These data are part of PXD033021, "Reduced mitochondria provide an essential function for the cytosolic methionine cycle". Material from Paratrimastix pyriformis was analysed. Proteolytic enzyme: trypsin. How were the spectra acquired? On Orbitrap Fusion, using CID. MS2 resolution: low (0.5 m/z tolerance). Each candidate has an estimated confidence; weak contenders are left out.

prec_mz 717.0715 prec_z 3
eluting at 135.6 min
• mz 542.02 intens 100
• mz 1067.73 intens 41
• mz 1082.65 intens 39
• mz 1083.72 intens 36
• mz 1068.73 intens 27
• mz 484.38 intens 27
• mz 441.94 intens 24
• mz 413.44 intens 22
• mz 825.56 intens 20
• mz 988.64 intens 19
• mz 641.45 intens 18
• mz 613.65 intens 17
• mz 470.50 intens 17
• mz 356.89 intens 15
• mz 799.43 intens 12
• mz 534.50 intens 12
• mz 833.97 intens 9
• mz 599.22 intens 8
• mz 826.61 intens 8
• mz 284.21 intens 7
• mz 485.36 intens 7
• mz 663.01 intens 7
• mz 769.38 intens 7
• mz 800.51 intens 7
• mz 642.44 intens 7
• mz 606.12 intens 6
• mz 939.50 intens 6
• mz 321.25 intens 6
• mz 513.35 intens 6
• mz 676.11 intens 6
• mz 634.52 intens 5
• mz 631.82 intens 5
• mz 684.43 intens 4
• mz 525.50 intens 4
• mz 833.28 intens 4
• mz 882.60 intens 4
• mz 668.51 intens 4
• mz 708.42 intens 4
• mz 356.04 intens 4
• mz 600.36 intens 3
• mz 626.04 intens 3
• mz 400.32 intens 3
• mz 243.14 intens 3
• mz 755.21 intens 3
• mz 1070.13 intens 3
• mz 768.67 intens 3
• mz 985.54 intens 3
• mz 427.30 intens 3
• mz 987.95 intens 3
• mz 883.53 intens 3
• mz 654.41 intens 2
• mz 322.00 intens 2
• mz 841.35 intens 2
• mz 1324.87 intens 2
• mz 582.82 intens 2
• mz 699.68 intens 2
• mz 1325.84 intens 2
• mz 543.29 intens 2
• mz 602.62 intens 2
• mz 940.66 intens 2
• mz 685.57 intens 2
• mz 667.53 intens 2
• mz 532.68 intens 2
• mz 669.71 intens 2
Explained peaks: y4 484.38, y6 +WE 799.43, y8 +GE 985.54, y9 +P 1082.65, y9++ 542.02, y11++ +GQ 634.52, y12++ +G 663.01, b2 +(tmt)-VA 400.32, b3 +L 513.35, b4 +Q 641.45, b5++ +A 356.89, b6 +L 825.56, b6++ 413.44, b7 +G 882.60, b7++ 441.94, b8 +G 939.50, b8++ 470.50, b9 +Q 1067.73, b9++ 534.50, b12++ +PGE 676.11, b9-H2O++ 525.50, b4 iso1 642.44, y6 iso1 800.51, b6 iso1 826.61, b7 iso1 883.53, b8 iso1 940.66, b9 iso1 1068.73
Possible peptides:
1. (tmt)-VALQALGGQPGEWEPLVR	confident
Formula: C95[13C]4H158N25[15N]O27; Calculated monoisotopic mass: 2148.1894 Da; Protein's organism: Paratrimastix pyriformis